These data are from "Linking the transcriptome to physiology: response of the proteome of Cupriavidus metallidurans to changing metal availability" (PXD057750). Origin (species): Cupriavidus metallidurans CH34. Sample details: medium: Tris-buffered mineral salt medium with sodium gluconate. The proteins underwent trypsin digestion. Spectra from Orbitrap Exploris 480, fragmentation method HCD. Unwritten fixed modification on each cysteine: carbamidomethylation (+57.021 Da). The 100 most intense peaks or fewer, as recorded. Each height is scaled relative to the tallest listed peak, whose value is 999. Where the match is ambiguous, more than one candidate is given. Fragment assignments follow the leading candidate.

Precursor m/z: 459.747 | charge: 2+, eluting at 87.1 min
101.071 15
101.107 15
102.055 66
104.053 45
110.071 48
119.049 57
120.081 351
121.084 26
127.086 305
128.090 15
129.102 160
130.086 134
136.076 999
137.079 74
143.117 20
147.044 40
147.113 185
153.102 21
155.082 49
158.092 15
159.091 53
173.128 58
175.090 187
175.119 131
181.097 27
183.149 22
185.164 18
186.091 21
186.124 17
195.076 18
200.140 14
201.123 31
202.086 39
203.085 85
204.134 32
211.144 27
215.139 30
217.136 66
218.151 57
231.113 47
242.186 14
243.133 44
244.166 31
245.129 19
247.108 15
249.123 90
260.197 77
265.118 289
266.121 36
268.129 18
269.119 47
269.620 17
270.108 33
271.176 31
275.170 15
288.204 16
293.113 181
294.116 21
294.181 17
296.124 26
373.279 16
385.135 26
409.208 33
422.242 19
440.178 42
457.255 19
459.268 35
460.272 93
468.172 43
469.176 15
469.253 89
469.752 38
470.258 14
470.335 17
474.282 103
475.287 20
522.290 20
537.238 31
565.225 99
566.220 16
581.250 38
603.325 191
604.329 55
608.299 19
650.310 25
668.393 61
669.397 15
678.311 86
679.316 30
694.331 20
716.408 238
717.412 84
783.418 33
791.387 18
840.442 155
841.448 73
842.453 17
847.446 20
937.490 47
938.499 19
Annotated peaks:
y1 +R: 175.119
y2 +L: 288.204
y3 +W: 474.282
y4 +E: 603.325
y5 +I: 716.408
y6 +M: 847.446
b2 +AM: 203.085
y1-NH3: 158.092
y2-NH3: 271.176
y3-NH3: 457.255
a2: 175.090
imm E: 102.055
imm M: 104.053
imm W: 159.091
y3+i: 475.287
y4+i: 604.329
y5+i: 717.412
Best candidate: AMIEWLR [0.99]
Calculated mass: 917.4793 Da
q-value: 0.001
Precursor neutral mass: 917.479 Da
Residues the ladder does not order: none